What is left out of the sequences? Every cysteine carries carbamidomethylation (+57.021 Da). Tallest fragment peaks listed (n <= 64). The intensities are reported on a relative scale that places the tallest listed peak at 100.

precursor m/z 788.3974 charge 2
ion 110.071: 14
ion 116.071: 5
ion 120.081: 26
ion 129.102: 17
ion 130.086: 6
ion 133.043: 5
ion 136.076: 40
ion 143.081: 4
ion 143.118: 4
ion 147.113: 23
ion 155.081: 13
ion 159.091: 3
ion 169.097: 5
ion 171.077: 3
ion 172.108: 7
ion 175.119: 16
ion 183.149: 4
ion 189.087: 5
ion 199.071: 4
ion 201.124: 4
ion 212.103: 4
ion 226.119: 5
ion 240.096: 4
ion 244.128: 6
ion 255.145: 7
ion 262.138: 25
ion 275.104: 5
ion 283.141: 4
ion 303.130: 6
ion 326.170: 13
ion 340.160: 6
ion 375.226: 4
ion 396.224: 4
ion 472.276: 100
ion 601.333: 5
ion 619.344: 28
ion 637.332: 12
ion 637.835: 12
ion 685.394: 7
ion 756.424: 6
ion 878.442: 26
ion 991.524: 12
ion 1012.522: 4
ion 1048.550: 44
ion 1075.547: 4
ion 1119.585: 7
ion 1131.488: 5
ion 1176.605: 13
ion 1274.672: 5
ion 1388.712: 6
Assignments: 147.113 -> y1 +K; 262.138 -> y2 +D; 375.226 -> y3 +L; 472.276 -> y4 +P; 619.344 -> y5 +F; 878.442 -> y7 +CV; 991.524 -> y8 +L; 1048.550 -> y9 +G; 1119.585 -> y10 +A; 1176.605 -> y11 +G; 637.332 -> y12++ +P; 189.087 -> b2 +ST; 303.130 -> b4 +GG; 129.102 -> y1-H2O; 130.086 -> y1-NH3; 244.128 -> y2-H2O; 601.333 -> y5-H2O; 171.077 -> b2-H2O; 155.081 -> int GP; 212.103 -> int GGP; 226.119 -> int PGA; 283.141 -> int GPGA; 326.170 -> int PLD; 396.224 -> int PGAGL; 120.081 -> imm(F); 133.043 -> imm(C(cam)); 637.835 -> y12++ isotope
Call: STGGPGAGLCVFPLDK (prob. 99%)
Modifications: only the fixed ones
Calculated monoisotopic mass: 1574.7763 Da
Precursor error: +2.5 ppm
Explained intensity: 72%
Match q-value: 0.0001
From protein: Plexin-B2 (Plxnb2, B2RXS4)
Taxon: Mus musculus
Stretches of unproven order: S1-T2, C10-V11

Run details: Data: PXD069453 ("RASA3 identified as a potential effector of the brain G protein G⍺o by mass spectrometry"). Sample source (organism): Mus musculus. Experimental condition: material: whole brain lysate immunoprecipitate; treatment: anti-Gαo IP, GDP; dose: 100 µM nucleotide; extract: gel plug in-gel tryptic digest. The protein sample was treated with trypsin for digestion. Instrument used: Q Exactive Plus.